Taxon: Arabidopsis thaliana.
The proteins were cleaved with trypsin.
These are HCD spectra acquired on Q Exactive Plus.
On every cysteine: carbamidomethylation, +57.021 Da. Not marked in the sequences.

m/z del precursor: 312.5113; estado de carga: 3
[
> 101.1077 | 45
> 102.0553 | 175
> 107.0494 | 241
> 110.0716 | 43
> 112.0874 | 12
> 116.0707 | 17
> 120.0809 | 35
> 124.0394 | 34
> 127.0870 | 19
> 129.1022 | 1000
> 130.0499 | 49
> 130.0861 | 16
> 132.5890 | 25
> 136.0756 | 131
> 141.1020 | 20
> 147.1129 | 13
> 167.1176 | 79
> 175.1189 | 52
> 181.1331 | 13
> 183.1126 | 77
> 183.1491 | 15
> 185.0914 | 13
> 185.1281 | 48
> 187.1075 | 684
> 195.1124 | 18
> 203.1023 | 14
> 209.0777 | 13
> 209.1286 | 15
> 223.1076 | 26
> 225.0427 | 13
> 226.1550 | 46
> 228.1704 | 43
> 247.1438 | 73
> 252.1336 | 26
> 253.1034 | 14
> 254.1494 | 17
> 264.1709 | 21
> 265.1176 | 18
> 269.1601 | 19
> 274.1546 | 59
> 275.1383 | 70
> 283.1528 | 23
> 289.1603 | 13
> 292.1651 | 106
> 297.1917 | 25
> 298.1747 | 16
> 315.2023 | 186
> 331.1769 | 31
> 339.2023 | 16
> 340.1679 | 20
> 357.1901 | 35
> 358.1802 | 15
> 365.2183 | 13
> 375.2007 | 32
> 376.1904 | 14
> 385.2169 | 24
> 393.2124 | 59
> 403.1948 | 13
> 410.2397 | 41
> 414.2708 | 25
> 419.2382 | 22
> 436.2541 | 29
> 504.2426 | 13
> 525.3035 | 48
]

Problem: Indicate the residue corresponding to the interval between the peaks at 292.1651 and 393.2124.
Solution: The gap comes to 101.0473. The residue that fits is threonine (T), residue mass 101.0477.

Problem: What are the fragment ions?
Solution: 187.1075 [y2 +PA], 315.2023 [y3 +K], 414.2708 [y4 +V], 292.1651 [b2 +KY], 393.2124 [b3 +T], 297.1917 [y3-18], 298.1747 [y3-17], 525.3035 [y5-18], 274.1546 [b2-18], 275.1383 [b2-17], 375.2007 [b3-18], 376.1904 [b3-17], 504.2426 [b4-18], 101.1077 [a1], 264.1709 [a2], 365.2183 [a3], 102.0553 [immonium E], 136.0756 [immonium Y]

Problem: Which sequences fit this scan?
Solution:
  KYTEVKPA	confident

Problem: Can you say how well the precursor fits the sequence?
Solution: A theoretical m/z of 312.5114 puts the error at -0.3 ppm.